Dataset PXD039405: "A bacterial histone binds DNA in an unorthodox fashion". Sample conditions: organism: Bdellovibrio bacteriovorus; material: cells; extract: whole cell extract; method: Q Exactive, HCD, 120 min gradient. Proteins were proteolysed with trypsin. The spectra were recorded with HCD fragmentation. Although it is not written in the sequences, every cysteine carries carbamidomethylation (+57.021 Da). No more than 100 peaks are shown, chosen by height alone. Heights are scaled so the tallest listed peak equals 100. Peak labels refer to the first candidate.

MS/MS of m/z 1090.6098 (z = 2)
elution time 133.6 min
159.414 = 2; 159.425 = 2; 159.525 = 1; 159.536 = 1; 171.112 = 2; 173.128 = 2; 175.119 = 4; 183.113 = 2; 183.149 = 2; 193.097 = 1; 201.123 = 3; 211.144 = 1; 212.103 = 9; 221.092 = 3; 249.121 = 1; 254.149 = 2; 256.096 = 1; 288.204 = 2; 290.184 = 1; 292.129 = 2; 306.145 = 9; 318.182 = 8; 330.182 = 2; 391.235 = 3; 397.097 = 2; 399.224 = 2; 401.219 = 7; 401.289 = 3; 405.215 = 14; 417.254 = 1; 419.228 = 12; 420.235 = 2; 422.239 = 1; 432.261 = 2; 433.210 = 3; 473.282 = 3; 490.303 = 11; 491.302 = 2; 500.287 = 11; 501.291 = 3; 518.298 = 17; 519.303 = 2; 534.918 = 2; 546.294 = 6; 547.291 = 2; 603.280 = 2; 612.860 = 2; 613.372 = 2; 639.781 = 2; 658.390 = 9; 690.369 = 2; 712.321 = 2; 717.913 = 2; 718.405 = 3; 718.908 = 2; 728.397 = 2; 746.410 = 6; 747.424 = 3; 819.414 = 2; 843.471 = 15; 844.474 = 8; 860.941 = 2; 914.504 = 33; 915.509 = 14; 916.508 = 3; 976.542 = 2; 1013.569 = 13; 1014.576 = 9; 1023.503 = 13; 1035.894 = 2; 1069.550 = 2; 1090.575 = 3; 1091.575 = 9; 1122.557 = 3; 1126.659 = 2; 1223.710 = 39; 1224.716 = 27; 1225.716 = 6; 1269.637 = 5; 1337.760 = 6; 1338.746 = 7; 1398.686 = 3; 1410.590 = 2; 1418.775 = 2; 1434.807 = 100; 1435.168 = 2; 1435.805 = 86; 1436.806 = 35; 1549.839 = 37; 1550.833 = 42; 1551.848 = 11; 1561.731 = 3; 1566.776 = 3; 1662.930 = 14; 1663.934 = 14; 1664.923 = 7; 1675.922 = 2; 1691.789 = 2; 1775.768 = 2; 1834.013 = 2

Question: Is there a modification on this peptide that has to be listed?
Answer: No.

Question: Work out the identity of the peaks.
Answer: 171.112 -> internal GL | 173.128 -> a2 | 175.119 -> y1 | 183.113 -> b2-H2O | 183.149 -> internal PL-CO | 201.123 -> b2 | 211.144 -> internal PL | 212.103 -> internal PN | 288.204 -> y2 | 306.145 -> internal TFG | 318.182 -> internal FGL | 330.182 -> b3-H2O | 399.224 -> internal GLID | 401.289 -> y3 | 405.215 -> b4 | 419.228 -> internal TFGL | 420.235 -> internal TFGL isotope | 422.239 -> internal PNPL | 490.303 -> a5 | 491.302 -> a5 isotope | 500.287 -> b5-H2O | 501.291 -> b5-H2O isotope | 518.298 -> b5 | 519.303 -> b5 isotope | 613.372 -> b6-H2O | 658.390 -> y6 | 717.913 -> y14++ | 728.397 -> b7-H2O | 746.410 -> b7 | 843.471 -> b8 | 844.474 -> b8 isotope | 914.504 -> y9 | 915.509 -> y9 isotope | 916.508 -> y9 2nd isotope | 1013.569 -> y10 | 1014.576 -> y10 isotope | 1126.659 -> y11 | 1223.710 -> y12 | 1224.716 -> y12 isotope | 1225.716 -> y12 2nd isotope | 1337.760 -> b13 | 1434.807 -> y14 | 1435.805 -> y14 isotope | 1436.806 -> y14 2nd isotope | 1549.839 -> y15 | 1550.833 -> y15 isotope | 1551.848 -> y15 2nd isotope | 1662.930 -> y16 | 1663.934 -> y16 isotope

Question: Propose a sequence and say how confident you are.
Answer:
* VTFGLIDPNPLVAGQGAEILR, probability 0.99
Apparently also in the isolation window: GYASLEYEFVGFEESDLVK, charge 2, m/z 1091.52; its peaks: 221.092 -> b2 | 292.129 -> b3 | 690.369 -> y6 | 819.414 -> y7 | 1023.503 -> y9 | 1269.637 -> y11 | 1398.686 -> y12